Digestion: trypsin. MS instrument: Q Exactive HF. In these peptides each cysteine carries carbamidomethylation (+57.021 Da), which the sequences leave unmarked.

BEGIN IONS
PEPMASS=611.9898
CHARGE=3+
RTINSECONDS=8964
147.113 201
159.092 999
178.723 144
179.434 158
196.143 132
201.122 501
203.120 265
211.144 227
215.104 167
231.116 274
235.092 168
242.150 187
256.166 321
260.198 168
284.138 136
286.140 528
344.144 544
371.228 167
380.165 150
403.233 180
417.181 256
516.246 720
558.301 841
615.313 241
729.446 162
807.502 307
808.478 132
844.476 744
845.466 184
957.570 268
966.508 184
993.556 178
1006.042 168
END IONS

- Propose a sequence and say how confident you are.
  MVVDAVMMLDDLLQLK
ID confidence: 99%

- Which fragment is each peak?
  y1 +K = 147.113, y2 +L = 260.198, y6 = 729.446, y7 +D = 844.476, y8 +L = 957.570, b2 +MV = 231.116, b5 +VDA = 516.246, b6 +V = 615.313, y3-NH3 = 371.228, a2 = 203.120, int. VDA = 286.140, int. LDD = 344.144, int. DAVM = 417.181

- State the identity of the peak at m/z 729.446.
  The signal at m/z 729.446 is annotated y6: the last 6 residues (DLLQLK), charge 1+.

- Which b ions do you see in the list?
  b2, b5 and b6.